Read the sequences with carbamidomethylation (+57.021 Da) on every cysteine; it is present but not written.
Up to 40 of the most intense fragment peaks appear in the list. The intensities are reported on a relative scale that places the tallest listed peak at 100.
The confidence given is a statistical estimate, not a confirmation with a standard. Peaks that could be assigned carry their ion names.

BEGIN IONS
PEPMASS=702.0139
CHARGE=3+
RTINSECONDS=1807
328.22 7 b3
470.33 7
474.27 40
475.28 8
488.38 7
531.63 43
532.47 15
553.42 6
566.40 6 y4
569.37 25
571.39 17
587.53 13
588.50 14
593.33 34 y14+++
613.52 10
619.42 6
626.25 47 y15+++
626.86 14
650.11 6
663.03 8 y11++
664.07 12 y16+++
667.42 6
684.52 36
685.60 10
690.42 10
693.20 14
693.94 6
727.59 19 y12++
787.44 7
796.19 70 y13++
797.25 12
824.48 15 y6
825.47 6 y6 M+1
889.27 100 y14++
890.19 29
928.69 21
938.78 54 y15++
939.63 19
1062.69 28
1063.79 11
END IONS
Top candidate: DIVWHEASITKEEYQQK
Conf.: 99%
Chemical formula: C94H142N24O31
Calculated mass: 2103.0273 Da
Precursor mass error: -3.5 ppm
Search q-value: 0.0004
Species: Bacillus subtilis
Precursor neutral mass: 2103.020 Da
Residues the ladder does not order: A7-K11, Y14-K17

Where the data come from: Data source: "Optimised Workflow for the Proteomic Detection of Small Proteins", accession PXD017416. The sample material stems from Bacillus subtilis subsp. subtilis str. 168. The sample: strain: 168 trp+; material: cells (intracellular proteins); extract: Arg-C digest; method: LTQ Orbitrap Elite, CID. Acquired with CID fragmentation. Fragment masses are of low resolution, good to about 0.5 m/z.